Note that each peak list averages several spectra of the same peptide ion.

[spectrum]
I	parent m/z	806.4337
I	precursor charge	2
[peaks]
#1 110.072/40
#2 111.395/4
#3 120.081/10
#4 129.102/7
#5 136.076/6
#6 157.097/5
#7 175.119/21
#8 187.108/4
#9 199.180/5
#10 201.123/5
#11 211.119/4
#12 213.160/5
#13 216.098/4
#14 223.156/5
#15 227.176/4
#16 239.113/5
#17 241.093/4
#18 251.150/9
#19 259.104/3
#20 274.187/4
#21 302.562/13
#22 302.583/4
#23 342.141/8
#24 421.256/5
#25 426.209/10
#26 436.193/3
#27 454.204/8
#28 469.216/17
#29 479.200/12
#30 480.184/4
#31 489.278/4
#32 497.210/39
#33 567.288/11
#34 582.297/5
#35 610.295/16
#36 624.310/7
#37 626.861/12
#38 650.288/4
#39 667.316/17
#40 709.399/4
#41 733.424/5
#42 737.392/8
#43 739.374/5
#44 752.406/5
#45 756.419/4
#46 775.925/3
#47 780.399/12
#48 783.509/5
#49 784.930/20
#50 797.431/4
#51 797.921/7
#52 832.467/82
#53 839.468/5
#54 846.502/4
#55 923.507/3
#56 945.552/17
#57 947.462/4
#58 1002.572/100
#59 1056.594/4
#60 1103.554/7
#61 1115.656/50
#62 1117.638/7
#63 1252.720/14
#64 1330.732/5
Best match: GGTT[Carbamyl]HLGLPVFNTVR (almost certain)
Modifications: carbamylation on T4
Monoisotopic mass: 1610.8529 Da
Bond coverage: 9 of 14
Taxon: Escherichia coli
Residues the ladder does not order: G1-T3, P9-F11, N12-T13
Matched peaks: 175.119: y1 | 274.187: y2 | 489.278: y4 | 832.467: y7 | 945.552: y8 | 1002.572: y9 | 1115.656: y10 | 1252.720: y11 | 626.861: y11++ | 216.098: b3 | 497.210: b5 | 610.295: b6 | 667.316: b7 | 780.399: b8 | 342.141: b4-H2O | 479.200: b5-H2O | 469.216: a5 | 582.297: a6 | 752.406: a8 | 797.431: precursor-H2O++ | 797.921: precursor-NH3++ | 201.123: int TV | 223.156: int HL-CO | 251.150: int HL | 421.256: int HLGL | 110.072: H immonium | 120.081: F immonium

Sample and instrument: This one is from Escherichia coli. Fragment ions were generated by HCD.